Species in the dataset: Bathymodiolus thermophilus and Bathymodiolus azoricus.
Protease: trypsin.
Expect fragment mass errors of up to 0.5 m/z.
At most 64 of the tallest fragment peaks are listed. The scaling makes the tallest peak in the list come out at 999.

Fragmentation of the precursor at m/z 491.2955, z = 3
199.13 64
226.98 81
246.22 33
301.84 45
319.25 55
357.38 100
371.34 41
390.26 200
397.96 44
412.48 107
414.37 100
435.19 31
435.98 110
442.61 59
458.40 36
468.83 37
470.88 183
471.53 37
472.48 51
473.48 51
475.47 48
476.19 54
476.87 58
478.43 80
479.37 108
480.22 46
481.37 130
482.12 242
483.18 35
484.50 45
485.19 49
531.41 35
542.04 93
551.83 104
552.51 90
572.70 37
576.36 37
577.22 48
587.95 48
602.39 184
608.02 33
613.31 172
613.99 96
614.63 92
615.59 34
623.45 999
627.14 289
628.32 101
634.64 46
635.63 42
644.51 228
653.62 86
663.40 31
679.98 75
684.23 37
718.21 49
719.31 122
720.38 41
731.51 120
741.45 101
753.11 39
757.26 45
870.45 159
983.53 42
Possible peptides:
1. LIDKSAIEIVATAK | confident
Calculated mass: 1470.8657 Da | Intensity explained: 39% | Backbone bonds with an ion: 9 of 13 | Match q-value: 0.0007 | Residues whose order the peaks leave open: D3-S5, A6-I7, T12-A13
Interpreted peaks:
| m/z | ion |
|---|---|
| 199.13 | a2 |
| 319.25 | y3 |
| 357.38 | y7-H2O^2 |
| 371.34 | b7^2 |
| 390.26 | y4 |
| 435.98 | b8^2 |
| 458.40 | y9^2 |
| 542.04 | b10^2 |
| 602.39 | y6 |
| 623.45 | y12^2 |
| 663.40 | b13^2 |
| 679.98 | y13^2 |
| 731.51 | y7 |
| 741.45 | b7 |
| 870.45 | b8 |
| 983.53 | b9 |